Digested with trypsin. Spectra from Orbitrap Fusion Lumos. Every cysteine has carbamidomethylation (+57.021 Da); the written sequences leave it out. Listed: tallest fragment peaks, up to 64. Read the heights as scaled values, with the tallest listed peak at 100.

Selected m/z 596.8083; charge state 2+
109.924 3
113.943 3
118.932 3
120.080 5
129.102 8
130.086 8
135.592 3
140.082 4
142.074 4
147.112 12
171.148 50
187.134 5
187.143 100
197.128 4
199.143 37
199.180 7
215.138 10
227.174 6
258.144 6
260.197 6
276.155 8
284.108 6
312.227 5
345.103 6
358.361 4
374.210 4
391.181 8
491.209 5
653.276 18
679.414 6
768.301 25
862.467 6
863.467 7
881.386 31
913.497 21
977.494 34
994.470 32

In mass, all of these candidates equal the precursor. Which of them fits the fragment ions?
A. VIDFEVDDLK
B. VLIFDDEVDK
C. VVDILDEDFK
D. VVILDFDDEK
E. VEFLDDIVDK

D; VVILDFDDEK.

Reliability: confident
Labelled peaks: 171.148 (a2), 199.143 (b2), 994.470 (y8), 881.386 (y7), 768.301 (y6), 653.276 (y5), 147.112 (y1), 391.181 (y3), 129.102 (y1-H2O), 130.086 (y1-NH3), 276.155 (y2), 199.180 (IL-CO internal), 258.144 (y2-H2O), 227.174 (IL internal), 120.080 (imm F), 491.209 (LDFD internal), 312.227 (b3)